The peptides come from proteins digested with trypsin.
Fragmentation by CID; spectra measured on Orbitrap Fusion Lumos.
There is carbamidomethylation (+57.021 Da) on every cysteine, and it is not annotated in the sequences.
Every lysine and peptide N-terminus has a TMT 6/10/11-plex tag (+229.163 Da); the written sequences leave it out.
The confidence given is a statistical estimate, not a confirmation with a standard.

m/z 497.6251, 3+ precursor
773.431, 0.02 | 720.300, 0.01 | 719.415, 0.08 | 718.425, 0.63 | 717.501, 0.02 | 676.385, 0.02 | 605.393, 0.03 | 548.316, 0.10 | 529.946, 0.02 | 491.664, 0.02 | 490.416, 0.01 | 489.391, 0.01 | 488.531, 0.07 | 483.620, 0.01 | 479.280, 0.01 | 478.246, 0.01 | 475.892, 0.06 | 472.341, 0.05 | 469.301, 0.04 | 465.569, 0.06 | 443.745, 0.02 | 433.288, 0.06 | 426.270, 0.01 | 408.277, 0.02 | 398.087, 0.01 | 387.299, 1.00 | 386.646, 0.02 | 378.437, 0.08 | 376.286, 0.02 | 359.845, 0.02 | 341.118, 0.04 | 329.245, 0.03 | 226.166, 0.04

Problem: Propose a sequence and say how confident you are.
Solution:
#1 EVFIPQDGK [99%]

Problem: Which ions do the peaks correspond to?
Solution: [(718.425, "b4"), (548.316, "y3"), (433.288, "y2"), (773.431, "y5"), (676.385, "y4"), (443.745, "y6 2+"), (376.286, "y1")]

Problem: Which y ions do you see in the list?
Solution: y1, y2, y3, y4, y5 and y6.